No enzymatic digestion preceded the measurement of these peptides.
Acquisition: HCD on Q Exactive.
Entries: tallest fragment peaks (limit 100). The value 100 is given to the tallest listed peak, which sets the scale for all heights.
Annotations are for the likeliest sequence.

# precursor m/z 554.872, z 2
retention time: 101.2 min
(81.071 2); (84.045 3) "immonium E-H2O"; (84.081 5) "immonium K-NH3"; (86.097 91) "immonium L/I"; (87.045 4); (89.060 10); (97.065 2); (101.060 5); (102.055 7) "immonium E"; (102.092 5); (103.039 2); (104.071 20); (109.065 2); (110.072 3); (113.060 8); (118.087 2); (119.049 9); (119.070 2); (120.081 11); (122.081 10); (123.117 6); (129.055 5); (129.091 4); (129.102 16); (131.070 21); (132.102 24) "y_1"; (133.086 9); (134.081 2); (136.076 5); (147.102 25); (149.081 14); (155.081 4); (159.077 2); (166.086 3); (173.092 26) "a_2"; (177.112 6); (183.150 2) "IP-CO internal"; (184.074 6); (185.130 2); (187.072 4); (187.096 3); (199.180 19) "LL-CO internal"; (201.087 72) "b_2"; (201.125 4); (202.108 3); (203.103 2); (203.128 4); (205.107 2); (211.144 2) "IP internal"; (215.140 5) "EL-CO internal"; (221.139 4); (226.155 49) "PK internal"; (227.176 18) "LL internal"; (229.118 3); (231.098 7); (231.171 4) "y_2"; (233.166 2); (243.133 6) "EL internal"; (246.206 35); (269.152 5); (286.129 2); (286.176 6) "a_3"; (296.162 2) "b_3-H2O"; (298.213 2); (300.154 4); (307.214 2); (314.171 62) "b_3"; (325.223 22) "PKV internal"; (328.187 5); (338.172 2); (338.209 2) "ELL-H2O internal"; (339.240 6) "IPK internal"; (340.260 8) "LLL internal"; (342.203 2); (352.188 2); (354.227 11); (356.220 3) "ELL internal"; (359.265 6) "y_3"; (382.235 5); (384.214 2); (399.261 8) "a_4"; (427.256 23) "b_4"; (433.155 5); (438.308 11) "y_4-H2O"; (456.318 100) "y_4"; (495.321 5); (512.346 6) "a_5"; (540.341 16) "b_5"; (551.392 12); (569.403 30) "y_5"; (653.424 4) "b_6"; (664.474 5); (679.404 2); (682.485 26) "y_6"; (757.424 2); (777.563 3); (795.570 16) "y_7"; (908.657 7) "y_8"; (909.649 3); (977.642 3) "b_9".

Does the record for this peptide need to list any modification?
The answer is no.

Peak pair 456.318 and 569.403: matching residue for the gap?
Measured gap 113.085 versus residue mass 113.084: a match to leucine or isoleucine (L/I).

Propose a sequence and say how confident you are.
{"AELLLIPKVL": "confident"}

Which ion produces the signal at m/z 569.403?
That peak, m/z 569.403, is y_5: the last 5 residues (IPKVL), charge 1+.